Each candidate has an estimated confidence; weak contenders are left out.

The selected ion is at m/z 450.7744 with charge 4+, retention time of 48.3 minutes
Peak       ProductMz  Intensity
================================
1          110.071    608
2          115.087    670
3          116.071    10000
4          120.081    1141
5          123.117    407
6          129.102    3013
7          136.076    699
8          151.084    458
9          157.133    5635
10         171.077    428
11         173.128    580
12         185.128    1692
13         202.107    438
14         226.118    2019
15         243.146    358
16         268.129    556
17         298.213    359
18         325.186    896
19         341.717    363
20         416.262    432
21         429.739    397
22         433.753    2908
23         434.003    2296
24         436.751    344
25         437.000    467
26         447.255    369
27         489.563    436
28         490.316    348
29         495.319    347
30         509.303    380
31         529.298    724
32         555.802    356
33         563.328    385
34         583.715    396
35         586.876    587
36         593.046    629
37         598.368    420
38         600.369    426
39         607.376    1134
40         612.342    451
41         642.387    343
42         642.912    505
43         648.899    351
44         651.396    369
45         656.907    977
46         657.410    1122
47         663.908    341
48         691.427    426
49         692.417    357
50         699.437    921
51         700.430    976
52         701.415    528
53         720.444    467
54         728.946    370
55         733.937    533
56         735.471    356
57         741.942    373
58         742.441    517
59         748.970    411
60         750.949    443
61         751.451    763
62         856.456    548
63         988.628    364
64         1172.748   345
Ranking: {"ALLVRYTKKVPQVSTP": "probable"}
PTMs: none
Chemical formula: C83H142N22O22
Mass error: +0.9 ppm
Bonds covered: 6 of 15
Species: Homo sapiens
Neutral mass: 1799.068 Da
Residues whose order the peaks leave open: A1-L2, V4-V10, P11-Q12, S14-T15
Peak identities: y1 (116.071), a2 (157.133), b2 (185.128), b12++ (699.437), int. VPQ (325.186), imm. Y (136.076), b10++ (586.876), b13++ (748.970), b3 (298.213), b10 (1172.748)

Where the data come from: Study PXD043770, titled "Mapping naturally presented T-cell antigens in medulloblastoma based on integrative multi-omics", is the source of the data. Sample species: Homo sapiens. Conditions of this sample: material: brain tumor tissue; clinical group: medulloblastoma; extract: HLA class II immunoprecipitation (Tü39 and L243). Digestion enzyme: none used. Instrument: Orbitrap Fusion Lumos; fragmentation: HCD.